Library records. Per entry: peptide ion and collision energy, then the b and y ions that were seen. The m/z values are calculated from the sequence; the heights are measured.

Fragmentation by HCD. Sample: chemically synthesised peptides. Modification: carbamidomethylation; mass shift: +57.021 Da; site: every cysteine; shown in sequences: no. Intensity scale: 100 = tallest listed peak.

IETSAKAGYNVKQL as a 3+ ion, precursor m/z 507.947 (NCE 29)
1) 1091.621/1 (y10)
2) 821.452/9 (y7)
3) 764.430/2 (y6)
4) 704.875/40 (y13++)
5) 695.870/23 (b13++)
6) 640.354/100 (y12++)
7) 631.841/17 (b12++)
8) 601.367/5 (y5)
9) 589.830/20 (y11++)
10) 546.314/10 (y10++)
11) 510.795/9 (y9++)
12) 487.324/6 (y4)
13) 388.255/22 (y3)
14) 344.182/5 (b3)
15) 260.160/28 (y2)
16) 243.134/94 (b2)
17) 132.102/10 (y1)

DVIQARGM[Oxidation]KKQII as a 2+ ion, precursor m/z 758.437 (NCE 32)
1) 1188.688/5 (y10)
2) 1143.630/18 (b10)
3) 1060.630/4 (y9)
4) 1015.535/17 (b9)
5) 989.592/2 (y8)
6) 887.440/7 (b8)
7) 740.405/2 (b7)
8) 700.924/10 (y12++)
9) 692.890/100 (b12++)
10) 683.383/8 (b6)
11) 651.390/8 (y11++)
12) 636.348/90 (b11++)
13) 629.434/4 (y5)
14) 594.848/5 (y10++)
15) 572.319/32 (b10++)
16) 501.340/17 (y4)
17) 456.245/5 (b4)
18) 373.245/10 (y3)
19) 328.187/11 (b3)
20) 245.186/5 (y2)
21) 215.103/23 (b2)
22) 132.102/9 (y1)

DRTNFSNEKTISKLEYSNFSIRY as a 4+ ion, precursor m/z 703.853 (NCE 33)
1) 1291.632/5 (y10)
2) 1178.548/21 (y9)
3) 1092.507/9 (b9)
4) 1064.519/4 (b18++)
5) 1049.505/47 (y8)
6) 1007.497/4 (b17++)
7) 989.518/3 (y16++)
8) 964.412/38 (b8)
9) 924.996/9 (y15++)
10) 886.442/84 (y7)
11) 882.450/11 (b15++)
12) 860.949/24 (y14++)
13) 835.369/38 (b7)
14) 817.928/14 (b14++)
15) 810.425/10 (y13++)
16) 799.410/60 (y6)
17) 761.386/34 (b13++)
18) 759.038/3 (b19+++)
19) 753.883/18 (y12++)
20) 721.326/32 (b6)
21) 710.367/13 (y11++)
22) 710.015/4 (b18+++)
23) 698.029/5 (y17+++)
24) 697.339/18 (b12++)
25) 685.367/80 (y5)
26) 672.001/7 (b17+++)
27) 653.823/17 (b11++)
28) 646.320/4 (y10++)
29) 642.990/6 (b16+++)
30) 634.294/50 (b5)
31) 617.000/4 (y15+++)
32) 597.281/43 (b10++)
33) 588.636/22 (b15+++)
34) 546.757/6 (b9++)
35) 545.621/15 (b14+++)
36) 540.619/4 (y13+++)
37) 538.298/100 (y4)
38) 525.256/3 (y8++)
39) 507.927/1 (b13+++)
40) 487.226/48 (b4)
41) 482.710/10 (b8++)
42) 451.266/26 (y3)
43) 418.188/4 (b7++)
44) 373.183/5 (b3)
45) 361.167/8 (b6++)
46) 343.187/5 (y5++)
47) 338.182/23 (y2)
48) 317.651/5 (b5++)
49) 272.135/12 (b2)
50) 182.081/22 (y1)

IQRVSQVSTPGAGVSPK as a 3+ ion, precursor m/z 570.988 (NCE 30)
1) 999.558/15 (b9)
2) 999.547/15 (y11)
3) 900.479/13 (y10)
4) 898.510/5 (b8)
5) 813.446/11 (y9)
6) 811.478/11 (b7)
7) 799.436/4 (y16++)
8) 735.407/1 (y15++)
9) 712.410/100 (b6)
10) 712.399/100 (y8)
11) 615.346/14 (y7)
12) 584.352/4 (b5)
13) 558.325/4 (y6)
14) 500.283/2 (b9++)
15) 500.277/2 (y11++)
16) 497.319/2 (b4)
17) 487.287/5 (y5)
18) 450.743/3 (y10++)
19) 449.759/5 (b8++)
20) 407.227/7 (y9++)
21) 406.243/5 (b7++)
22) 398.251/2 (b3)
23) 356.709/80 (b6++)
24) 356.703/80 (y8++)
25) 331.198/9 (y3)
26) 249.163/1 (b4++)
27) 244.166/9 (y2)
28) 242.150/3 (b2)
29) 147.113/6 (y1)

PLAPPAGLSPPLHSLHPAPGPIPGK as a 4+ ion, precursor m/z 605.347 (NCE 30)
1) 1170.663/3 (y12)
2) 1083.631/2 (y11)
3) 1020.573/16 (y21++)
4) 972.047/6 (y20++)
5) 970.547/2 (y10)
6) 936.528/8 (y19++)
7) 908.017/3 (y18++)
8) 877.491/3 (b18++)
9) 851.475/27 (y17++)
10) 833.488/35 (y9)
11) 807.959/92 (y16++)
12) 804.461/21 (b9)
13) 793.446/7 (b16++)
14) 759.433/40 (y15++)
15) 736.748/6 (y23+++)
16) 736.435/2 (y8)
17) 717.429/19 (b8)
18) 713.069/69 (y22+++)
19) 710.907/2 (y14++)
20) 680.718/9 (y21+++)
21) 665.398/79 (y7)
22) 654.365/11 (y13++)
23) 604.345/84 (b7)
24) 585.330/3 (b18+++)
25) 567.986/10 (y17+++)
26) 547.324/8 (b6)
27) 538.975/49 (y16+++)
28) 511.324/3 (y5)
29) 485.777/5 (y10++)
30) 417.248/16 (y9++)
31) 379.234/11 (b4)
32) 333.203/27 (y7++)
33) 301.187/100 (y3)
34) 282.181/33 (b3)
35) 211.144/54 (b2)
36) 204.134/11 (y2)
37) 147.113/10 (y1)

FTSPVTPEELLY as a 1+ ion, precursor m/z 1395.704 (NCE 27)
1) 1214.630/24 (b11)
2) 1147.588/11 (y10)
3) 1101.546/31 (b10)
4) 1060.556/30 (y9)
5) 988.462/15 (b9)
6) 864.435/29 (y7)
7) 859.420/6 (b8)
8) 763.387/100 (y6)
9) 730.377/2 (b7)
10) 633.324/21 (b6)
11) 537.292/2 (y4)
12) 532.277/5 (b5)
13) 433.208/1 (b4)
14) 336.155/1 (b3)
15) 295.165/1 (y2)
16) 249.123/1 (b2)

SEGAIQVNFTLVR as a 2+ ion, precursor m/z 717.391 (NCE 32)
1) 1217.700/26 (y11)
2) 1089.641/51 (y9)
3) 976.557/100 (y8)
4) 848.499/56 (y7)
5) 749.430/59 (y6)
6) 635.388/25 (y5)
7) 488.319/19 (y4)
8) 458.225/12 (b5)
9) 345.140/47 (b4)
10) 274.103/49 (b3)
11) 217.082/25 (b2)
12) 175.119/25 (y1)

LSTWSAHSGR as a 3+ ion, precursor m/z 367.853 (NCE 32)
1) 800.380/30 (y7)
2) 614.300/100 (y6)
3) 527.268/32 (y5)
4) 494.733/8 (y9++)
5) 456.231/32 (y4)
6) 451.217/8 (y8++)
7) 400.694/31 (y7++)
8) 319.172/22 (y3)
9) 307.654/17 (y6++)
10) 232.140/8 (y2)
11) 228.619/8 (y4++)
12) 201.123/18 (b2)
13) 175.119/26 (y1)